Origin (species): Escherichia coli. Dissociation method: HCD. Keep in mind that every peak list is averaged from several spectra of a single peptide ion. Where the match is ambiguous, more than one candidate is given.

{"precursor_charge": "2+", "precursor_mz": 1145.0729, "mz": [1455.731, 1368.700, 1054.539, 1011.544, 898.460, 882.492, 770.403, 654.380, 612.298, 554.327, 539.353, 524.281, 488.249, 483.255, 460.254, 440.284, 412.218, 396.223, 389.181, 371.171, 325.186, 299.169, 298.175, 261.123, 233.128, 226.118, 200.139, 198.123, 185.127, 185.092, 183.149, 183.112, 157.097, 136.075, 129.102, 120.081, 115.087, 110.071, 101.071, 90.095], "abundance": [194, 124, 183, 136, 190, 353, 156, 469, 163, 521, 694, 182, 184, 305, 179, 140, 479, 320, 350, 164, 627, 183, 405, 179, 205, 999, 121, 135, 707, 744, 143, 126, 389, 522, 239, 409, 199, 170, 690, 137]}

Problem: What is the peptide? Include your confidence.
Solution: YPQVAFQSSGGIGDIDDVAALR[+10.0083] (0.99)

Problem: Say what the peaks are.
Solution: 101.071 [immonium Q], 120.081 [immonium F], 136.075 [immonium Y], 185.127 [y1], 233.128 [a2], 261.123 [b2], 299.169 [internal-QVA], 325.186 [internal-PQV], 371.171 [b3-H2O], 389.181 [b3], 396.223 [internal-PQVA], 440.284 [y4], 460.254 [a4], 488.249 [b4], 539.353 [y5], 654.380 [y6], 882.492 [y8], 1054.539 [y10], 1368.700 [y14], 1455.731 [y15]

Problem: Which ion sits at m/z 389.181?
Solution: The m/z 389.181 peak is b3, meaning the first 3 residues (YPQ), charge 1+.

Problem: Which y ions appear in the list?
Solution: y1, y4, y5, y6, y8, y10, y14 and y15.

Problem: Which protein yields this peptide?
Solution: 1-(5-phosphoribosyl)-5-[(5-phosphoribosylamino)methylideneamino] imidazole-4-carboxamide isomerase (hisA, P10371), residues 194 to 215.